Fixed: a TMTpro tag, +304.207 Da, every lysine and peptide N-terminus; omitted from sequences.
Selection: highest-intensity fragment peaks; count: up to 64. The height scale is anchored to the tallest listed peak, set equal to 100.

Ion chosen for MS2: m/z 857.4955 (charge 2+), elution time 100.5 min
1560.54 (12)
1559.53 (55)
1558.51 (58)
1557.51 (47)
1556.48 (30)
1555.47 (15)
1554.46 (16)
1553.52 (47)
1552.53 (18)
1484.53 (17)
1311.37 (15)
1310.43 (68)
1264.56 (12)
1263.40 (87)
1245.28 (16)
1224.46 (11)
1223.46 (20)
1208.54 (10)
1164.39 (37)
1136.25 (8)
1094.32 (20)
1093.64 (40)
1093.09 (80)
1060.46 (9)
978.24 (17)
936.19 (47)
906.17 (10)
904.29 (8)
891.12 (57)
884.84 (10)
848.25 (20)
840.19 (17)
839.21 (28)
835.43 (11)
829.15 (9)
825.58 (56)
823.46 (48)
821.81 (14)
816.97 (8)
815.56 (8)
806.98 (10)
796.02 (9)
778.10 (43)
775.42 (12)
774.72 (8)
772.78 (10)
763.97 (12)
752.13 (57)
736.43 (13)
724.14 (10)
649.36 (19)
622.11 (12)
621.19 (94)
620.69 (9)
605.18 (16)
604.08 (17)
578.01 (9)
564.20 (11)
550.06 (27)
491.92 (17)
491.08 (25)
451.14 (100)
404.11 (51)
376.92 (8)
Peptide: VSSAELSDAVK (confident, 99%)
Mods: only the fixed ones
Monoisotopic mass: 1712.9806 Da
Precursor mass error: -2.4 ppm
Share of listed intensity explained: 50%
Neutral mass: 1712.976 Da
Stretches of unproven order: none
Fragment matches: 404.11 = b1, 451.14 = y1, 491.08 = b2, 550.06 = y2 or a3, 578.01 = b3, 604.08 = y3-NH3, 621.19 = y3, 622.11 = y3 isotope, 649.36 = b4, 736.43 = y4, 778.10 = b5, 823.46 = y5, 848.25 = precursor-H2O++, 891.12 = b6, 936.19 = y6, 978.24 = b7, 1136.25 = y8, 1164.39 = b9, 1223.46 = y9, 1224.46 = y9 isotope, 1263.40 = b10, 1264.56 = b10 isotope, 1310.43 = y10, 1311.37 = y10 isotope

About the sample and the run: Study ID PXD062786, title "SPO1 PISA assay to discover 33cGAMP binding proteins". Sample species: Bacillus phage SPO1. Sample conditions: material: phage-infected cell lysate; extract: soluble protein after heat treatment (PISA); multiplexed conditions: buffer control, 3′3′-cGAMP 200 µM, 3′3′-cGG 200 µM; heat gradient 48–58 °C. The sample was digested using trypsin. The spectra come from Orbitrap Eclipse, and fragmentation was by CID. Fragments were measured at unit resolution, so match them within 0.5 m/z.